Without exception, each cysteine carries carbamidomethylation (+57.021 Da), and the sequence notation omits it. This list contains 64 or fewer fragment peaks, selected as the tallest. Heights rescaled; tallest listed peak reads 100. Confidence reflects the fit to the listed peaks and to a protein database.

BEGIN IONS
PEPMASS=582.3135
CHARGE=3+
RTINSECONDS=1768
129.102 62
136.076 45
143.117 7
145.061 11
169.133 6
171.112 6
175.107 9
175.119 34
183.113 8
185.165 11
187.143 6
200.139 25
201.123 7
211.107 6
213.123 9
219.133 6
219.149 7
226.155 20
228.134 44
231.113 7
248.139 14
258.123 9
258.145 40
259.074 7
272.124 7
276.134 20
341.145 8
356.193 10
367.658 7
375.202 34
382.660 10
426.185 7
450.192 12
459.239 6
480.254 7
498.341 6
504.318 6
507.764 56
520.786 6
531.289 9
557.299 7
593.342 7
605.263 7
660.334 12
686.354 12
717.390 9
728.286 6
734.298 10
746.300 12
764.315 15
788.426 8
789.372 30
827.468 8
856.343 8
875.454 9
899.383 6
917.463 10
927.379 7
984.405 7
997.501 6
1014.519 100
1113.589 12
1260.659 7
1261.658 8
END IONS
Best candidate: SGLVQFVPKEELQDR - almost certain, 99%
Monoisotopic mass: 1743.9155 Da
Intensity explained: 42%
Backbone bonds with an ion: 10 of 14
Measured neutral mass: 1743.919 Da
Residues the ladder does not order: S1-G2, V4-Q5, L12-D14
Matched peaks:
  145.061 b2
  175.119 y1
  258.145 b3
  375.202 int(VQF)
  459.239 y7++
  507.764 y8++
  531.289 y4
  557.299 y9++
  660.334 y5
  686.354 y11-NH3++
  789.372 y6
  917.463 y7
  997.501 y8-NH3
  1014.519 y8
  1113.589 y9
  1260.659 y10
  1261.658 y10 13C

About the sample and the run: Sampled organism(s): Homo sapiens. The sample: material: lung tissue; clinical group: lung squamous cell carcinoma tumor; method: label-free LC-MS/MS, Q Exactive, basic reversed-phase fractionation; fraction: bRPLC fraction 02. Fragmentation technique: HCD.